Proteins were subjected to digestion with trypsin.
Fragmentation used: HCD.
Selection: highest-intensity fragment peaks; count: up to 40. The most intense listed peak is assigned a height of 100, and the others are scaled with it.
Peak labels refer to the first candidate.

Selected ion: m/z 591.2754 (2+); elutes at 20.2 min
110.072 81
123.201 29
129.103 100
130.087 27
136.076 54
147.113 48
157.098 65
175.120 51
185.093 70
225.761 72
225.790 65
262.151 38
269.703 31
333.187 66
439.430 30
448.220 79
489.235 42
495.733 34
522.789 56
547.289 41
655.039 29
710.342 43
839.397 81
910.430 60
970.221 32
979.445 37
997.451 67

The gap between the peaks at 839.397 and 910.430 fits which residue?
Delta = 71.033; match: alanine (A) (residue mass 71.037).

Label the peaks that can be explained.
mz,ion
175.120,y1 +R
262.151,y2 +S
333.187,y3 +A
448.220,y4 +N[+0.9840]
547.289,y5 +V
710.342,y6 +Y
839.397,y7 +E
910.430,y8 +A
997.451,y9 +S
185.093,b2 +SP
979.445,y9-H2O
157.098,a2
136.076,Imm-Y

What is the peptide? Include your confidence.
SPSAEYVN[+0.9840]ASR (confidence 0.98)

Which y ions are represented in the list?
y1, y2, y3, y4, y5, y6, y7, y8 and y9.